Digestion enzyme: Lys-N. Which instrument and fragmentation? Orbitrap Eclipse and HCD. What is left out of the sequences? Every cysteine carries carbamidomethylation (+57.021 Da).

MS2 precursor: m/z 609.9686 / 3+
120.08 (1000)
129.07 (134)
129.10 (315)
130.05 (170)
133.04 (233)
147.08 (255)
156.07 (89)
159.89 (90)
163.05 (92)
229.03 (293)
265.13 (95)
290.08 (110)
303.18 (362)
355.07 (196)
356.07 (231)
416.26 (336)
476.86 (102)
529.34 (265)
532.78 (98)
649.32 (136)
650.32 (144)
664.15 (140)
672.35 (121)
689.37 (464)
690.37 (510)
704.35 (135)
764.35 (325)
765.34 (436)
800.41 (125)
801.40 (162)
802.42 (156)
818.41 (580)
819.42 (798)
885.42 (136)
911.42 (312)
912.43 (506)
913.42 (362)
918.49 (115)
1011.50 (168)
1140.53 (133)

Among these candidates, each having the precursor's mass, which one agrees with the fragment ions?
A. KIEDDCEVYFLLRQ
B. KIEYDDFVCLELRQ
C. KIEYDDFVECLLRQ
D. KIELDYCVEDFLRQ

KIEYDDFVECLLRQ, listed as C. Matched ions (b and y): 4 for A, 8 for B, 10 for C and 3 for D.

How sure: 99%
Labelled peaks: 120.08 [immonium F]; 129.07 [y1-H2O+]; 130.05 [y1-NH3+]; 133.04 [immonium C(cam)]; 147.08 [y1+]; 290.08 [internal-EC]; 303.18 [y2+]; 416.26 [y3+]; 529.34 [y4+]; 532.78 [y8++]; 649.32 [b5+]; 672.35 [y5-NH3+]; 689.37 [y5+]; 764.35 [b6+]; 800.41 [y6-H2O+]; 801.40 [y6-NH3+]; 818.41 [y6+]; 911.42 [b7+]